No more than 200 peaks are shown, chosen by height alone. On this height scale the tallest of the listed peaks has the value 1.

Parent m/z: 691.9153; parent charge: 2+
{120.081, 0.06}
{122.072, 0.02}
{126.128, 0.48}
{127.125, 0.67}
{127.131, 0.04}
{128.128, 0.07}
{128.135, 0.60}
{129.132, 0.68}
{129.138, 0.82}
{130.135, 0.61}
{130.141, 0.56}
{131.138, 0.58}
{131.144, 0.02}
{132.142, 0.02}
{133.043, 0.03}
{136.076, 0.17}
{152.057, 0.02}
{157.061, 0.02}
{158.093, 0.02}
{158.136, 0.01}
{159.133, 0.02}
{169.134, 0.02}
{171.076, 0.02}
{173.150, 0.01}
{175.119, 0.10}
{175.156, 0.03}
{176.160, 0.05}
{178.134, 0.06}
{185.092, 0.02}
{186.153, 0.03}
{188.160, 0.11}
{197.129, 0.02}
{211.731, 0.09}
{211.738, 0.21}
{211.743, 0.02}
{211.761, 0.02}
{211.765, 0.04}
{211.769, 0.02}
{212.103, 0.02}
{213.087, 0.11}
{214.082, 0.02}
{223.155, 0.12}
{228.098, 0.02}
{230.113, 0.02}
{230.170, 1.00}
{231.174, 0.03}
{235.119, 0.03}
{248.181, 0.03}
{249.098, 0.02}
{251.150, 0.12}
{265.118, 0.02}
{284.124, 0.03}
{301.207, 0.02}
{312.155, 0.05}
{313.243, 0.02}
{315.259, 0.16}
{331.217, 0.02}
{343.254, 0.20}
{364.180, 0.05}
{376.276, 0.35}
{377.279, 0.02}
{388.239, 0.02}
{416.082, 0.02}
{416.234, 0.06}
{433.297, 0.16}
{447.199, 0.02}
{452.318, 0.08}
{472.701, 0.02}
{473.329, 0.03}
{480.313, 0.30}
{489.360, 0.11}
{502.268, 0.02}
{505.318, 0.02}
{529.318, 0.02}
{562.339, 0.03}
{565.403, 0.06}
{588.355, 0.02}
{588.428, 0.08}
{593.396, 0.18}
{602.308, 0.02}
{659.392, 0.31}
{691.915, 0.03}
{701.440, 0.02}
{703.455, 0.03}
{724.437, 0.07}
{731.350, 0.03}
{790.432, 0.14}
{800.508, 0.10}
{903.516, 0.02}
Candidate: [+229.1629]-LHLMPEGK[+229.1629] (confidence 99%)
Modifications: a TMT 6/10/11-plex tag on the N-terminus and a TMT 6/10/11-plex tag on K8
Formula: C57[13C]8H109N13[15N]2O15S
Precursor mass error: +0.2 ppm
Backbone bonds with an ion: 7 of 7
Species: Mus musculus
Peak annotations: 126.128 [reporter] | 127.125 [reporter] | 127.131 [reporter] | 128.128 [reporter] | 128.135 [reporter] | 129.132 [reporter] | 129.138 [reporter] | 130.135 [reporter] | 130.141 [reporter] | 131.138 [reporter] | 131.144 [reporter] | 132.142 [reporter M+1] | 230.170 [intact tag] | 231.174 [intact tag M+1] | 284.124 [internal-PEG] | 315.259 [a1] | 343.254 [b1] | 376.276 [y1] | 377.279 [y1 M+1] | 433.297 [y2] | 452.318 [a2] | 480.313 [b2] | 562.339 [y3] | 565.403 [a3] | 593.396 [b3] | 659.392 [y4] | 691.915 [precursor^2] | 724.437 [b4] | 790.432 [y5] | 903.516 [y6]

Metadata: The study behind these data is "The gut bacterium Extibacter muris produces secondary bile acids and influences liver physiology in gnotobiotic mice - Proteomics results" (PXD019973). Taxonomy: Mus musculus. Sample details: material: liver. Digestion protease: trypsin. The experiment used Q Exactive HF as its mass spectrometer.